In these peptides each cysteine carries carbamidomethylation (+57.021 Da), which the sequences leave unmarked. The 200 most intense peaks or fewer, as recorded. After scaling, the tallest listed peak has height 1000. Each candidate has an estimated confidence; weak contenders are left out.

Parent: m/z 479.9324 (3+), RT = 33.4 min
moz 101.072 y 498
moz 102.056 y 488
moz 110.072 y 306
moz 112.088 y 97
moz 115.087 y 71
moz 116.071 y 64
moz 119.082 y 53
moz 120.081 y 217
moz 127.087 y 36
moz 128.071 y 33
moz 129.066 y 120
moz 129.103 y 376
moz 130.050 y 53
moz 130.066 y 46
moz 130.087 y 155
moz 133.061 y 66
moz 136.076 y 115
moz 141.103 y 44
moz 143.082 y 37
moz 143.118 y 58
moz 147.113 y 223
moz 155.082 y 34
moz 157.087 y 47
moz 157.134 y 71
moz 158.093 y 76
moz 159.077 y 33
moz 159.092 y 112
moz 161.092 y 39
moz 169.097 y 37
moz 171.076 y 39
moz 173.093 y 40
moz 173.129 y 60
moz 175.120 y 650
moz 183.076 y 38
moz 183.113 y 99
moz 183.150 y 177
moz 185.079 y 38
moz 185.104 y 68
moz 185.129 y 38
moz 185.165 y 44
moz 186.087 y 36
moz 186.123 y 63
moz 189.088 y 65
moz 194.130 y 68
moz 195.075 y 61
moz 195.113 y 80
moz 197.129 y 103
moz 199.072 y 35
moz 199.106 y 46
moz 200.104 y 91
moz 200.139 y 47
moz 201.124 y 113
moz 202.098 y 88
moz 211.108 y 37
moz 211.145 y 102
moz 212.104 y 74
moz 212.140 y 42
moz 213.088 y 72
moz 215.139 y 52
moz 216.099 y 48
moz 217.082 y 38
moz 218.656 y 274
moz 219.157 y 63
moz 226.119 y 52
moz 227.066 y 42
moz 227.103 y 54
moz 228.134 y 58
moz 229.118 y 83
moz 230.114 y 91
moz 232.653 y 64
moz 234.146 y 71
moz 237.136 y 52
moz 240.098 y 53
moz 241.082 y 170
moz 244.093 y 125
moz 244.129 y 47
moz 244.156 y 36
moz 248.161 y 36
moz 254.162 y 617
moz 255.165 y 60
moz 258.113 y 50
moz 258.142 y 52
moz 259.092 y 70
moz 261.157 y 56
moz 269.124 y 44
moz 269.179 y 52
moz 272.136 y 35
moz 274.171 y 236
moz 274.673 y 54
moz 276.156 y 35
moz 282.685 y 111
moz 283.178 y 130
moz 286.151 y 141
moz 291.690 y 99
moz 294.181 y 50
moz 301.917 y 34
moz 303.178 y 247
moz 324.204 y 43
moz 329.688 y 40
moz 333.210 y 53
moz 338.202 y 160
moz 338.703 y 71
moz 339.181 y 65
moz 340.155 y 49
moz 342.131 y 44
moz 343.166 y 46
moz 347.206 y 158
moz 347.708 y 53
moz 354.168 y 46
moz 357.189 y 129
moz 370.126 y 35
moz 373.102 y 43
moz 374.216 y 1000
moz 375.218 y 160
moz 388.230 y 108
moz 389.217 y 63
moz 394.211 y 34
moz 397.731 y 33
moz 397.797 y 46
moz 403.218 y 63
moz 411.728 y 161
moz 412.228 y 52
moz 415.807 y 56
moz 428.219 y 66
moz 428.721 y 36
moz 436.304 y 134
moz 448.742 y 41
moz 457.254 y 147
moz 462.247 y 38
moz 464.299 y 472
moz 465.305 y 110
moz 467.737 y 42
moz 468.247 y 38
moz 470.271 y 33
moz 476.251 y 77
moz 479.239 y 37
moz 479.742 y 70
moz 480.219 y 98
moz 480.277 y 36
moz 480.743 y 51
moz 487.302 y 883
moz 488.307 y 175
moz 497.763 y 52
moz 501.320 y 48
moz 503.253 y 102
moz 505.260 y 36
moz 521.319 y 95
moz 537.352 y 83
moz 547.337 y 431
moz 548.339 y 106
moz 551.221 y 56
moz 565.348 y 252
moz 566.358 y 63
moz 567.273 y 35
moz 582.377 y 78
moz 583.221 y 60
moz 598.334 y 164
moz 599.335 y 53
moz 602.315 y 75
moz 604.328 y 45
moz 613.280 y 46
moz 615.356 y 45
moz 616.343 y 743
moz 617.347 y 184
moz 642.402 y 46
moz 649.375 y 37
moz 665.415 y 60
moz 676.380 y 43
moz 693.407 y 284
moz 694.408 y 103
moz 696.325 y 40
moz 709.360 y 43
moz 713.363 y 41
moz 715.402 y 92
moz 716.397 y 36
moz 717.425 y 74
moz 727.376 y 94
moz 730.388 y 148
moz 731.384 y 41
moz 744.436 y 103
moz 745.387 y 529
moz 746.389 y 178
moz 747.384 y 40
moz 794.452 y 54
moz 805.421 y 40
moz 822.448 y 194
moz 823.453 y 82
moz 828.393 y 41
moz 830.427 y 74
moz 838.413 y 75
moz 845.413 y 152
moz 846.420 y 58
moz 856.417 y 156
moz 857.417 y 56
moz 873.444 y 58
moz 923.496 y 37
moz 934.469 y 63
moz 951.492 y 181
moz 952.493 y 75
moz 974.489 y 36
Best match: PRPLTQEEIAQR, 99%
PTMs: none
Chemical formula: C61H104N20O20
Explained intensity: 60%
Backbone bonds with an ion: 9 of 11
Source protein: Elongation factor-like GTPase 1 (EFL1, Q7Z2Z2)
Species: Homo sapiens
Ion assignments: y1 = 175.120 | y2 = 303.178 | y3 = 374.216 | y4 = 487.302 | y4^2 = 244.156 | y5 = 616.343 | y6 = 745.387 | y7 = 873.444 | y8 = 974.489 | b2 = 254.162 | b4 = 464.299 | b4^2 = 232.653 | b5 = 565.348 | b5^2 = 283.178 | b6 = 693.407 | b6^2 = 347.206 | b7 = 822.448 | b7^2 = 411.728 | b8 = 951.492 | b8^2 = 476.251 | y1-17 = 158.093 | y2-17 = 286.151 | y3-17 = 357.189 | y4-17 = 470.271 | y5-18 = 598.334 | y6-18 = 727.376 | y7-17 = 856.417 | y7-18^2 = 428.219 | b2-17 = 237.136 | b5-18 = 547.337 | b5-18^2 = 274.171 | b6-17 = 676.380 | b6-18^2 = 338.202 | b7-17 = 805.421 | b7-17^2 = 403.218 | b8-17 = 934.469 | b8-17^2 = 467.737 | a4 = 436.304 | a5 = 537.352 | a6 = 665.415 | a7 = 794.452 | a8 = 923.496 | IA-28 internal = 157.134 | PL-28 internal = 183.150 | IA internal = 185.129 | LT-18 internal = 197.129 | AQ internal = 200.104 | PL internal = 211.145 | TQ-18 internal = 212.104 | LT internal = 215.139 | TQ internal = 230.114 | EE-18 internal = 241.082 | EE internal = 259.092 | imm(Q) = 101.072 | imm(E) = 102.056 | imm(R-17) = 112.088 | b2+i = 255.165 | b5-18^2+i = 274.673 | b6-18^2+i = 338.703 | b6^2+i = 347.708 | y3+i = 375.218 | b7^2+i = 412.228 | y7-18^2+i = 428.721 | b4+i = 465.305 | y4+i = 488.307 | b5-18+i = 548.339 | y5-18+i = 599.335 | y5+i = 617.347 | b6+i = 694.408 | y6+i = 746.389 | b7+i = 823.453 | y7-17+i = 857.417 | b8+i = 952.493

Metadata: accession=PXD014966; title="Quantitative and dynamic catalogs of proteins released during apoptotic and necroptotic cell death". Taxon: Homo sapiens. The study maps proteins released by human myeloid cells undergoing TNF-induced apoptosis or necroptosis using label-free proteomics in time-course experiments. These runs are total proteomes of cells treated with vehicle, a caspase inhibitor, or TNF plus a SMAC mimetic for 1 to 7 hours. The enzyme used for digestion was trypsin. For these spectra the fragmentation method was HCD.